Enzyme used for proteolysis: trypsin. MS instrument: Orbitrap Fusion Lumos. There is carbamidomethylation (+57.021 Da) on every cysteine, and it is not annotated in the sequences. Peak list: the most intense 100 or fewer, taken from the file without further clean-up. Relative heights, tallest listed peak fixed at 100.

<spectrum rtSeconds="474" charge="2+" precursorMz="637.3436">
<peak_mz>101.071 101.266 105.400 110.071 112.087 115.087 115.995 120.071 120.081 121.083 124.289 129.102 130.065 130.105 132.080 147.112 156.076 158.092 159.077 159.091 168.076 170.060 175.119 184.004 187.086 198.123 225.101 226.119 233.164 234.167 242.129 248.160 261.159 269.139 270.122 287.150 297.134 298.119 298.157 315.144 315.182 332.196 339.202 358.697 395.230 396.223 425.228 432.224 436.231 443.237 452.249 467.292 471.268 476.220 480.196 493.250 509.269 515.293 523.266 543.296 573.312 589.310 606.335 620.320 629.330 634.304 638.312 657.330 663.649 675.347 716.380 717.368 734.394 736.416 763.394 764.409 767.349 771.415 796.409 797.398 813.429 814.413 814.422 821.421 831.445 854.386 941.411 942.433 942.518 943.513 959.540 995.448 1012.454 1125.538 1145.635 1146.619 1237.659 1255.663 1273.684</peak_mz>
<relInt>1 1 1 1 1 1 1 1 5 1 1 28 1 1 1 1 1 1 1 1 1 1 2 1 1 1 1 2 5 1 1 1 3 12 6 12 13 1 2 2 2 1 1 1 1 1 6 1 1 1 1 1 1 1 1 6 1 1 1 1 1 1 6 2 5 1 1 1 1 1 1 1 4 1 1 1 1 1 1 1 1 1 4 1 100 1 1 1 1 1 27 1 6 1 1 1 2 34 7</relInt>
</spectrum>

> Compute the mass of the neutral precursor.
(m/z − 1.00728) × 2 = 1272.673 Da.

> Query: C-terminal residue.
Arginine, R.

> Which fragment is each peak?
831.445 y7+, 959.540 y8+, 297.134 b2-H2O+, 287.150 a2+, 1273.684 precursor+, 493.250 y4+, 425.228 b3-H2O+, 606.335 y5+, 120.081 imm. F, 814.422 y7-NH3+, 734.394 y6+, 175.119 y1+, 226.119 int. PQ, 315.144 b2+, 315.182 int. WK, 339.202 int. PQL, 942.518 y8-NH3+, 159.091 imm. W, 717.368 y6-NH3+, 298.119 b2-NH3+, 523.266 b4-NH3+, 589.310 y5-NH3+, 436.231 y3+, 764.409 b6-NH3+, 573.312 y9++, 101.071 a1+, 121.083 imm. F isotope, 396.223 int. PQLG, 198.123 int. PQ-CO, 476.220 y4-NH3+, 657.330 int. PQLGFN, 443.237 b3+, 821.421 b7-NH3+, 158.092 y1-NH3+, 432.224 int. LGFN, 112.087 imm. R-NH3

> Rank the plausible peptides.
QWKPQLGFNR
Probability correct: 0.99

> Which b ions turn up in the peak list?
b2 and b3.

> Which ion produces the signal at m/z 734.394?
The ion at m/z 734.394 is y6+, corresponding to the last 6 residues (QLGFNR), charge 1+.